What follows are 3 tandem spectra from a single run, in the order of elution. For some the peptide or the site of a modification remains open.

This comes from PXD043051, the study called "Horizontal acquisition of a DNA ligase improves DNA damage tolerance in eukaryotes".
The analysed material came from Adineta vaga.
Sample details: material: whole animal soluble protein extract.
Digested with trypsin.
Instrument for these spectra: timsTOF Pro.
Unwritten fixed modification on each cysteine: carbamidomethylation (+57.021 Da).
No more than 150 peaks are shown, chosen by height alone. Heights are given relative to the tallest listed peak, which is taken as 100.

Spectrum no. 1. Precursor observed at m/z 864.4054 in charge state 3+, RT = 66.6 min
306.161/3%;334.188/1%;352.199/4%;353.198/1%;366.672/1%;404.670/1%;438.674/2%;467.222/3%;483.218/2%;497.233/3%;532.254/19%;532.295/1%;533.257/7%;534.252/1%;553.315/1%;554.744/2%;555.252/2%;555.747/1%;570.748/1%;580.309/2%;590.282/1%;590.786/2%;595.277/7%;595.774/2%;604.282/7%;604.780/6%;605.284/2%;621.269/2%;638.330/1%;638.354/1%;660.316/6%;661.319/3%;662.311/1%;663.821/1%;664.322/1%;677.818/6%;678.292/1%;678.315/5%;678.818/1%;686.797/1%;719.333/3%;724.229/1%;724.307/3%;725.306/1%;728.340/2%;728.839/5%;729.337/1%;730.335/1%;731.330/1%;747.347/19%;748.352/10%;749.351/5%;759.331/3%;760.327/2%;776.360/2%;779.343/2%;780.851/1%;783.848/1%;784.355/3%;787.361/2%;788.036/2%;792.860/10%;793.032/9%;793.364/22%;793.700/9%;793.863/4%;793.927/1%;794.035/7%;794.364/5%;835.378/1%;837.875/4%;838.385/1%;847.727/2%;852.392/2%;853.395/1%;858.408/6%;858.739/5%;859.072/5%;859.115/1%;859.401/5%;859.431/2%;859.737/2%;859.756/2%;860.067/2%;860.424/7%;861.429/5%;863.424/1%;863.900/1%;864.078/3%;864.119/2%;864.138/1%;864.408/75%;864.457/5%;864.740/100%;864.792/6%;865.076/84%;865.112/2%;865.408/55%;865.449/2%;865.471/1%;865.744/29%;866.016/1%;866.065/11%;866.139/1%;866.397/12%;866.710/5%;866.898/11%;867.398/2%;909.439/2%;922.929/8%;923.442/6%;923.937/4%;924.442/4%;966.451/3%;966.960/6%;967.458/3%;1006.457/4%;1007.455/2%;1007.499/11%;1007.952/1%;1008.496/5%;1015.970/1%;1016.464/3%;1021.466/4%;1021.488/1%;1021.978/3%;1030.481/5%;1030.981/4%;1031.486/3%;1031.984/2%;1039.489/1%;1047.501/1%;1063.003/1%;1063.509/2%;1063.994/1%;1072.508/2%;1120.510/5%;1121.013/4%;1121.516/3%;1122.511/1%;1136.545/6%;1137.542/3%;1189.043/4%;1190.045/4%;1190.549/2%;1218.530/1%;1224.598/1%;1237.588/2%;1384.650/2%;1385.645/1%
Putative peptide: TIHDLGCSHSIFTEFVSQPEMR
Posterior probability: 90%
Labelled peaks:
306.161 → y2
334.188 → b3-H2O
352.199 → b3
467.222 → b4
532.254 → y4
533.257 → y4 isotope
554.744 → b10++
580.309 → b5
660.316 → y5
661.319 → y5 isotope
747.347 → y6
748.352 → y6 isotope
749.351 → y6 2nd isotope
779.343 → b7-H2O
793.032 → y20+++
793.364 → y20+++ isotope
793.700 → y20+++ 2nd isotope
794.035 → y20+++ 3rd isotope
858.408 → parent-H2O+++
858.739 → parent-H2O+++ isotope
859.072 → parent-H2O+++ 2nd isotope
859.401 → parent-H2O+++ 3rd isotope
864.408 → parent+++
864.740 → parent+++ isotope
865.076 → parent+++ 2nd isotope
865.408 → parent+++ 3rd isotope
922.929 → b16++
966.451 → b17++
966.960 → b17++ isotope
967.458 → b17++ 2nd isotope
1006.457 → y17++
1021.466 → b9
1030.481 → b18++
1030.981 → b18++ isotope
1031.486 → b18++ 2nd isotope
1031.984 → b18++ 3rd isotope
1063.003 → y18++
1063.509 → y18++ isotope
1120.510 → y19++
1121.013 → y19++ isotope
1121.516 → y19++ 2nd isotope
1189.043 → y20++

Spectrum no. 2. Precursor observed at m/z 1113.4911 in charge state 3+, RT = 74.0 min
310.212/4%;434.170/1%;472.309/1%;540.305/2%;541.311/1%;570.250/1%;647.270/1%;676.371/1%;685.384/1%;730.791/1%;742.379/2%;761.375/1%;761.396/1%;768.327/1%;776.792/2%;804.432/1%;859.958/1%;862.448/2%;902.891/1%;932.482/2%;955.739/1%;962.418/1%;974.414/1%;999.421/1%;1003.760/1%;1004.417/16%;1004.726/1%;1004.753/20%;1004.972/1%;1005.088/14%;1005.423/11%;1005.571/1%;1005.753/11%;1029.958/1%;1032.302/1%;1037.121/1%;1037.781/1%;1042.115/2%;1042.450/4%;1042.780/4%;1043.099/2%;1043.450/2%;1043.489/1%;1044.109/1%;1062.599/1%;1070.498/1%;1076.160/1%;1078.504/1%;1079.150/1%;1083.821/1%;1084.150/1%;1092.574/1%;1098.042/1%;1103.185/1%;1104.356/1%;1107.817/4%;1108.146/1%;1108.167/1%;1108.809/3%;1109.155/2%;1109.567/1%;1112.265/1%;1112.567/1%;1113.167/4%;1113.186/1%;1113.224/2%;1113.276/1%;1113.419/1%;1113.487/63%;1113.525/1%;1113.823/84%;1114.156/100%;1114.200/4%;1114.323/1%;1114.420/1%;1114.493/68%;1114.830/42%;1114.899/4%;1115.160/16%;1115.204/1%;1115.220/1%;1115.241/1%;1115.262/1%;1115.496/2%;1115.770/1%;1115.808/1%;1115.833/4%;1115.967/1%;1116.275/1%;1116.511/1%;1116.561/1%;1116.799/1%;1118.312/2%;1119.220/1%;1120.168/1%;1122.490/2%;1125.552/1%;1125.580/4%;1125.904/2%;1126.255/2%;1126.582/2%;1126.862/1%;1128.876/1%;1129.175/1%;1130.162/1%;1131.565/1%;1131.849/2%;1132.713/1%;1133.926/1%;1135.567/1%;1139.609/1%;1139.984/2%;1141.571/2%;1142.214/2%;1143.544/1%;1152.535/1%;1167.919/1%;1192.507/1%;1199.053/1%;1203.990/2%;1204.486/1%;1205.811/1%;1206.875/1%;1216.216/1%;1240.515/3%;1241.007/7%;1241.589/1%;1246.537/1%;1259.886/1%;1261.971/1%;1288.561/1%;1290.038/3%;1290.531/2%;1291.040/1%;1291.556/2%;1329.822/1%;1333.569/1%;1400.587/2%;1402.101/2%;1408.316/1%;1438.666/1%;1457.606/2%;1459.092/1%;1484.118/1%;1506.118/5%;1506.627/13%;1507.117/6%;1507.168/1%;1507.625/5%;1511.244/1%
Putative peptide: not identified

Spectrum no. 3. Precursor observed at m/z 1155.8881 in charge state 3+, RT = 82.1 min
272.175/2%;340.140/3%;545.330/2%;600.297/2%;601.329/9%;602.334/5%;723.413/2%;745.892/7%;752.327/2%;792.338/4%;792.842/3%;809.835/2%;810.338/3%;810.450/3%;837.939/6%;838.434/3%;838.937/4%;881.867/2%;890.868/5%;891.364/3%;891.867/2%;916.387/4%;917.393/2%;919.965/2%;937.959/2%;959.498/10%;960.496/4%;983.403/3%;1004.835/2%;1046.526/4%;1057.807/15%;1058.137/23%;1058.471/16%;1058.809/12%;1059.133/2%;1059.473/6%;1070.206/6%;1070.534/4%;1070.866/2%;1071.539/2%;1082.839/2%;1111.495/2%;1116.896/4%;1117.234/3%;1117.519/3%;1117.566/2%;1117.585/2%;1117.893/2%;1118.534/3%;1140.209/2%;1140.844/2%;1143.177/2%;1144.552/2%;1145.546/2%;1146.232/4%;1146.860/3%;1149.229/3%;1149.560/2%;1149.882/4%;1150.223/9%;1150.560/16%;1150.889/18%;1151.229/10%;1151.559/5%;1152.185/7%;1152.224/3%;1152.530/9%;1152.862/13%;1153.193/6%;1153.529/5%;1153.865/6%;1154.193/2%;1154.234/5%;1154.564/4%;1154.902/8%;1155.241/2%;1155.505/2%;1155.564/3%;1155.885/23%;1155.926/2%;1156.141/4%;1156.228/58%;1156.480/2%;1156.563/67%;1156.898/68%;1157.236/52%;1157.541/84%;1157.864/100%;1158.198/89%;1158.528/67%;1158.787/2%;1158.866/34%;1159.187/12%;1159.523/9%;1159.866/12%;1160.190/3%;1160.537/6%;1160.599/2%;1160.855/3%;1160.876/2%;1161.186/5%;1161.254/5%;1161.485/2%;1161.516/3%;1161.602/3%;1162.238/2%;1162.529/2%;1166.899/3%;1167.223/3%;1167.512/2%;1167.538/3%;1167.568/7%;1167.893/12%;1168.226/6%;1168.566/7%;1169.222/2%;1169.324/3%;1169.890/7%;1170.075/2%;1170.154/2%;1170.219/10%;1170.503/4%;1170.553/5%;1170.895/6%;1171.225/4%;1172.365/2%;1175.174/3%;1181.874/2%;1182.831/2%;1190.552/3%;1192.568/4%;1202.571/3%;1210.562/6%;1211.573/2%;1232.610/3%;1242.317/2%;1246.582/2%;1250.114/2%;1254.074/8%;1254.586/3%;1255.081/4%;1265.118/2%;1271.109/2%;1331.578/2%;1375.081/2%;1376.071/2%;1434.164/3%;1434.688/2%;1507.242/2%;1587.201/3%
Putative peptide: KVDADGSGSITSN(+0.98)ELQSALSNGTWSPFNPETVR
Posterior probability: 35%
Not ruled out: KVDADGSGSITSNELQSALSN(+0.98)GTWSPFNPETVR 10%; KVDADGSGSITSNELQ(+0.98)SALSNGTWSPFNPETVR 5%
Labelled peaks, taking the likeliest candidate:
601.329 → y5
602.334 → y5 isotope
937.959 → b19++
959.498 → y8
960.496 → y8 isotope
1046.526 → y9
1117.519 → b23++
1155.885 → parent+++
1156.228 → parent+++ isotope
1156.563 → parent+++ 2nd isotope
1156.898 → parent+++ 3rd isotope
1210.562 → b24++
1232.610 → y10
1254.074 → b25++
1254.586 → b25++ isotope
1255.081 → b25++ 2nd isotope